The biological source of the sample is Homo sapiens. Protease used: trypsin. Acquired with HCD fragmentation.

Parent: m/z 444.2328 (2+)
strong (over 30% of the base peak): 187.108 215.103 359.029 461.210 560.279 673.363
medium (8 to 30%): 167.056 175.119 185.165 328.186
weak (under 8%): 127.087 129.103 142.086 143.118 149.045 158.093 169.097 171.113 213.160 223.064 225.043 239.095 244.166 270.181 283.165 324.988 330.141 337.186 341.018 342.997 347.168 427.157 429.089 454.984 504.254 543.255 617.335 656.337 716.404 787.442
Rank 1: DVLVNGDR
Estimated confidence: confident, 99%
Other candidates: none found
PTMs: none; Monoisotopic mass: 886.4508 Da; Matched intensity: 67%; Bonds covered: 5 of 7; Taxon: Homo sapiens; Observed mass: 886.451 Da; Order not fixed by the main ion series: D1-V2, G6-D7
Explained peaks: y1-NH3 158.093, y1 175.119, VL-CO internal 185.165, a2 187.108, VL internal 213.160, b2 215.103, b3 328.186, y3-NH3 330.141, y6²⁺ 337.186, y3 347.168, y4 461.210, y5-NH3 543.255, y5 560.279, y6-NH3 656.337, y6 673.363